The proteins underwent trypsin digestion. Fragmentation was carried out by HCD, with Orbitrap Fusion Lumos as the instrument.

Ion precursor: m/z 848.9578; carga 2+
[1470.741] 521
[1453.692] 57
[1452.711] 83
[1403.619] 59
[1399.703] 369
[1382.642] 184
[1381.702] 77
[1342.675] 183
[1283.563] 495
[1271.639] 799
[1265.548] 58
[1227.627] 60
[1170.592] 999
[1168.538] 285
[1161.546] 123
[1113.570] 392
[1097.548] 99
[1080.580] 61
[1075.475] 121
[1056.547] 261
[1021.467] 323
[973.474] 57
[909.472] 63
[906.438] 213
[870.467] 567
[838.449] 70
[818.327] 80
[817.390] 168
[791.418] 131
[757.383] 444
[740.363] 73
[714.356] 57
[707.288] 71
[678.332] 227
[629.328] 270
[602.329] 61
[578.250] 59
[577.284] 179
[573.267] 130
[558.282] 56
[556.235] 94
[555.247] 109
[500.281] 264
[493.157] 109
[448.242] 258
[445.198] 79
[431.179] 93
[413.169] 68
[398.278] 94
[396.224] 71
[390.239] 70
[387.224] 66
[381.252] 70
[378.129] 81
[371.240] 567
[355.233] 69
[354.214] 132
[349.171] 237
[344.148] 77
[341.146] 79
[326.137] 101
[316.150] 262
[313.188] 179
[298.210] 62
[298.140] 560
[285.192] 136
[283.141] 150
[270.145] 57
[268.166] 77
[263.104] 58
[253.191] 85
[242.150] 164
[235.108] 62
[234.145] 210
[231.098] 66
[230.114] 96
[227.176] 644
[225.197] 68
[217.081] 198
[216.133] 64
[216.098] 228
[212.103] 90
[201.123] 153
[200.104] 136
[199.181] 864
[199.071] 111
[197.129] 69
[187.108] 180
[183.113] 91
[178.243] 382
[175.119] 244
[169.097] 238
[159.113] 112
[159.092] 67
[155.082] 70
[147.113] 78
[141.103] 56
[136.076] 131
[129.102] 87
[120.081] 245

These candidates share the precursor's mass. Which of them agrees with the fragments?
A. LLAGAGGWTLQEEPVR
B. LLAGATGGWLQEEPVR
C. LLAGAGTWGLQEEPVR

Select B (LLAGATGGWLQEEPVR).

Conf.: 0.99
Peak assignments: y10 (1170.592) | a2 (199.181) | y11 (1271.639) | b2 (227.176) | y3 (371.240) | y7 (870.467) | y14 (1470.741) | y6 (757.383) | y9 (1113.570) | y13 (1399.703) | y5 (629.328) | y4 (500.281) | y8 (1056.547) | y1 (175.119) | internal-TGG (216.098) | y12 (1342.675) | y10-17^2 (577.284) | internal-LAGA (313.188) | internal-LQ (242.150) | internal-AGA (200.104) | y3-17 (354.214) | internal-GAT (230.114) | internal-GAT-18 (212.103) | y14-18 (1452.711) | y6-17 (740.363) | internal-PV (197.129) | b4 (355.233) | immonium W (159.092) | b3 (298.210)
Apparently also in the isolation window: VSEVDFDDLTEVDSK [z=2] - y1 (147.113) | b2 (187.108) | y2 (234.145) | b3 (316.150) | y3 (349.171) | y4 (448.242) | y6 (678.332) | y7 (791.418) | y8 (906.438) | y9 (1021.467) | y10 (1168.538) | y11 (1283.563) | y12 (1382.642)